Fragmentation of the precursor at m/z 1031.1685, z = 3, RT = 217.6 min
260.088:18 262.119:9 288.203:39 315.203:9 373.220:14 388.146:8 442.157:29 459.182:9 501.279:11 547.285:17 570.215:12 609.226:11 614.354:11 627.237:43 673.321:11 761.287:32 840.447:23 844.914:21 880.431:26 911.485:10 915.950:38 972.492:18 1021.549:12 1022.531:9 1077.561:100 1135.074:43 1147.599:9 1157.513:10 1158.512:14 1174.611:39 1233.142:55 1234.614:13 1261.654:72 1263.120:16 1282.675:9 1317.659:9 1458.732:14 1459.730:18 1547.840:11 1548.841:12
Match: (pyro)-QASGDQGPVDPLLAAGSWRPC(cam)VLADSGDIR - strong
Elemental formula: C132H207N39O45S; Precursor mass error: +0.3 ppm; Share of listed intensity explained: 62%; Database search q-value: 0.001; Precursor neutral mass: 3090.484 Da; Order not fixed by the main ion series: Q1-D5, P8-V9, P11-L12, G16-D25, S26-D28, I29-R30
Fragment annotation:
* 288.203 = y2+
* 547.285 = y5+
* 844.914 = y15++
* 880.431 = y16++
* 915.950 = y17++
* 972.492 = y18++
* 1077.561 = y20++
* 1135.074 = y21++
* 1233.142 = y23++
* 1261.654 = y24++
* 442.157 = b5+
* 570.215 = b6+
* 627.237 = b7+
* 609.226 = b7-H2O+
* 260.088 = SGD internal
* 388.146 = SGDQ internal

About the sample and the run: The protease here was trypsin. Mass spectrometer Q Exactive, fragmentation HCD.